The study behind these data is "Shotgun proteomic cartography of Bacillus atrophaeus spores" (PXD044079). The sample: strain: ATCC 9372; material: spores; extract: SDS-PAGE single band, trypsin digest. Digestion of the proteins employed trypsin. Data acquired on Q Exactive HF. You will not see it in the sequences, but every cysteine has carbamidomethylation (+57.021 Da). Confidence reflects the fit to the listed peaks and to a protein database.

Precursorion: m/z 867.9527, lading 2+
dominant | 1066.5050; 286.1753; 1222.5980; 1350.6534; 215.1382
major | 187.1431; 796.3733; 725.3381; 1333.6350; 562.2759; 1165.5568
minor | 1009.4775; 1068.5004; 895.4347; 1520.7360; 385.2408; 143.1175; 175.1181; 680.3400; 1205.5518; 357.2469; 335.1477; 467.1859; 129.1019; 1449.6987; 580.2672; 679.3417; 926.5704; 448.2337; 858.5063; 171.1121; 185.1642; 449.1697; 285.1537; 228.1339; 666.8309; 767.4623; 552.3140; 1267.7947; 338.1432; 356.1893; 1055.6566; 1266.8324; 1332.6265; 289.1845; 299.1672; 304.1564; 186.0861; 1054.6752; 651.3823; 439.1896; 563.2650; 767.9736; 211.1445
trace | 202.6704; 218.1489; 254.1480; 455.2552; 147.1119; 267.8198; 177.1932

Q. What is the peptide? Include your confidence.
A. TIAVQGVGNVAYNLCR (99%)

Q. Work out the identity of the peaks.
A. y1+ +R 175.12; y2+ +C 335.15; y3+ +L 448.23; y4+ +N 562.28; y5+ +Y 725.34; y6+ +A 796.37; y7+ +V 895.43; y8+ +N 1009.48; y9+ +G 1066.51; y10+ +V 1165.56; y11+ +G 1222.60; y12+ +Q 1350.65; y13+ +V 1449.70; y14+ +A 1520.74; b2+ +TI 215.14; b3+ +A 286.18; b4+ +V 385.24; y11-NH3+ 1205.55; y12-NH3+ 1333.64; b6-H2O+ 552.31; b7-H2O+ 651.38; a2+ 187.14; a4+ 357.25; int(AV-CO) 143.12; int(AV) 171.11; int(QG) 186.09; int(VQ) 228.13; int(VQG) 285.15; int(AVQ) 299.17; int(AVQG) 356.19
Another precursor seems to contribute: EAHELVKPILEAIAAK (2+), giving y1+ 147.11; y2+ 218.15; y3+ 289.18; b3+ 338.14; b4+ 467.19; b5+ 580.27; b6+ 679.34